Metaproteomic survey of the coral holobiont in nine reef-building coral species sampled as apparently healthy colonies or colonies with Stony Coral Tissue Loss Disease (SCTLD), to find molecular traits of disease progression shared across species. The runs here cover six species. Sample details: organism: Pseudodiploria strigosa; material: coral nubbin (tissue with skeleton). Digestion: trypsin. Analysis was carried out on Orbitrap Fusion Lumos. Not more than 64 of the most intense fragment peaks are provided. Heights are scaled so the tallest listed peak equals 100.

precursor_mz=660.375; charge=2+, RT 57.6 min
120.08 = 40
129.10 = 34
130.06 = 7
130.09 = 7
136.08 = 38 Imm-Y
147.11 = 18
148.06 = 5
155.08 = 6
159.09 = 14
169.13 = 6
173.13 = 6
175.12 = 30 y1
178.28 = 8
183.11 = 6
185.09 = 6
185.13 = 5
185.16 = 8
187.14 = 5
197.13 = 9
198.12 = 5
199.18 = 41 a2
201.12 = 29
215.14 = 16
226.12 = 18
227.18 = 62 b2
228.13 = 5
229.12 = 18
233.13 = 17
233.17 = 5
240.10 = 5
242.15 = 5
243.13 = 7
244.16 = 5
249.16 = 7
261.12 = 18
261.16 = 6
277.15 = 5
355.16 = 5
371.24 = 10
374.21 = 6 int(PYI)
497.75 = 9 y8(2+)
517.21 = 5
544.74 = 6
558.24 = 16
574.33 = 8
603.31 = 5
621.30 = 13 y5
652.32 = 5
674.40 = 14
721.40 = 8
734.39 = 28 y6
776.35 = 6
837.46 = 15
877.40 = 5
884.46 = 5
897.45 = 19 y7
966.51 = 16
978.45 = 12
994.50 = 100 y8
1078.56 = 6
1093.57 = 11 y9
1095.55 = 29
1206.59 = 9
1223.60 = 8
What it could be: {"LLVPYIM[Oxidation]EAVR": "99%"}
Intensity explained: 39%; Backbone bonds with an ion: 6 of 10; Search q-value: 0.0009; Neutral mass: 1318.735 Da; Order not fixed by the main ion series: M7-V10